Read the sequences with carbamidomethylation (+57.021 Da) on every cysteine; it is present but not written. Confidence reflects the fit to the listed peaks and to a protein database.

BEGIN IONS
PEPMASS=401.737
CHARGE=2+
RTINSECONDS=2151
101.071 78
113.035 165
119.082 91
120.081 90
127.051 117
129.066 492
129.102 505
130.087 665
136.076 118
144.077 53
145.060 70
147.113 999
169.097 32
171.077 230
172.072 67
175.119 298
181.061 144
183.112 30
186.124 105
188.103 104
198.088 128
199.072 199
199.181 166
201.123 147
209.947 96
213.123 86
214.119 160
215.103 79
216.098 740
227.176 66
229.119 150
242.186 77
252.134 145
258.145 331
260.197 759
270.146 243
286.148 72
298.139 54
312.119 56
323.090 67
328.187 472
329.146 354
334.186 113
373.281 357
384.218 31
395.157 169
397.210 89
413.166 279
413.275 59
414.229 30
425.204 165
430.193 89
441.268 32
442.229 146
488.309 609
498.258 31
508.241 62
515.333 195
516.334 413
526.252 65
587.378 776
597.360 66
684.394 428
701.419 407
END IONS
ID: TNVDIIK, 70% or TNVDLIK, 30%
The I/L forms fit the peaks equally well.
Peaks accounted for (first sequence):
129.10: y1-H2O
130.09: y1-NH3
147.11: y1
186.12: internal NV-CO
188.10: a2
198.09: b2-H2O
199.07: b2-NH3
199.18: internal II-CO
201.12: internal DI-CO
214.12: internal NV
215.10: internal VD
216.10: b2
227.18: internal II
229.12: internal DI
242.19: y2-H2O
260.20: y2
298.14: b3-NH3
328.19: internal VDI
329.15: internal NVD
373.28: y3
413.17: b4-NH3
430.19: b4
441.27: internal VDII
442.23: internal NVDI
488.31: y4
526.25: b5-NH3
587.38: y5
684.39: y6-NH3
701.42: y6

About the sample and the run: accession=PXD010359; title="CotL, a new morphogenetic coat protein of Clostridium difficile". Sample from Clostridioides difficile 630. Peptides were produced with trypsin as the protease. The instrument in this experiment was Q Exactive HF; ions were fragmented by HCD.